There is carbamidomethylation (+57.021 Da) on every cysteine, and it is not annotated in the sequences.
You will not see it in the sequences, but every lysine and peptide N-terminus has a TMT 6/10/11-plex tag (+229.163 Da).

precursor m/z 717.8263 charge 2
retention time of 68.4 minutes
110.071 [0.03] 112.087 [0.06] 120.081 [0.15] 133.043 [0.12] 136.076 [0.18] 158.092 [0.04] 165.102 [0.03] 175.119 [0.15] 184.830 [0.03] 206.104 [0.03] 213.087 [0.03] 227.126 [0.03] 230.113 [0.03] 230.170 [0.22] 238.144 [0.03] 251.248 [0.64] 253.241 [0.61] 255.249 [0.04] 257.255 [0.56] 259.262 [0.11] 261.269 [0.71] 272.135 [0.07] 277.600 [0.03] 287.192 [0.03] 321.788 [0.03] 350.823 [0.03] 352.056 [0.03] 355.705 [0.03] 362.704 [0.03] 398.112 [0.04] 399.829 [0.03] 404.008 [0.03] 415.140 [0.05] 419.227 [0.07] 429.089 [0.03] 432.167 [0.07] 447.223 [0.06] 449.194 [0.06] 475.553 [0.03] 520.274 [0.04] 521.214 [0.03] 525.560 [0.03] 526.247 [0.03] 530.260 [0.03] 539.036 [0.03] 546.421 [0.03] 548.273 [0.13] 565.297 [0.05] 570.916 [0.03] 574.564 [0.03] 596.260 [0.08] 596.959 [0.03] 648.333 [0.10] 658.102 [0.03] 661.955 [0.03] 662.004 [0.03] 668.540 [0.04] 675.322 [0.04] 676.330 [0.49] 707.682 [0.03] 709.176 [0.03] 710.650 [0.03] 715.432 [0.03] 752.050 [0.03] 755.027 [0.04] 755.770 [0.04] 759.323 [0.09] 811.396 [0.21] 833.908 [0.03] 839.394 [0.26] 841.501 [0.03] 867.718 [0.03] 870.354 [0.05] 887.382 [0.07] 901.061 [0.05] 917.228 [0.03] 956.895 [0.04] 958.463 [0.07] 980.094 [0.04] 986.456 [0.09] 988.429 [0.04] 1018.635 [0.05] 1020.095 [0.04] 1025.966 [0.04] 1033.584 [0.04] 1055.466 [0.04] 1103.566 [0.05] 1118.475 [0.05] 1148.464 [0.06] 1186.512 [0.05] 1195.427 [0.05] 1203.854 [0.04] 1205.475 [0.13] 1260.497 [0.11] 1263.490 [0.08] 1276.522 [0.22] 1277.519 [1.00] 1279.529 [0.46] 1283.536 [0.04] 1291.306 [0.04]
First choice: GCTQYFCNR
Confidence: 0.99
Precursor mass error: -0.2 ppm
Bond coverage: 7 of 8
Protein: Myosin VI (MGAL_10B023042, A0A8B6H0Z6)
Precursor neutral mass: 1433.638 Da
Explained peaks: imm(R-NH3) (112.09), imm(F) (120.08), imm(C(cam)) (133.04), imm(Y) (136.08), y1-NH3 (158.09), y1 (175.12), whole tag (230.17), y2-NH3 (272.14), b1 (287.19), a2 (419.23), y3-NH3 (432.17), b2 (447.22), y3 (449.19), a3 (520.27), b3-H2O (530.26), b3 (548.27), y4 (596.26), a4 (648.33), b4 (676.33), y5 (759.32), a5 (811.40), b5 (839.39), y6-NH3 (870.35), y6 (887.38), a6 (958.46), b6 (986.46), y7 (988.43), y8 (1148.46)

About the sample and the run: The sample comes from Mytilus galloprovincialis. The sample: run type: fraction series; material: gills; mixed conditions: control, solvent control (acetone) and TDCPP 10 µg/L at 7 and 28 days; extract: high pH reversed-phase peptide fraction; fraction: fraction 4. Enzymatic digestion was performed using trypsin. Which instrument? LTQ Orbitrap Elite.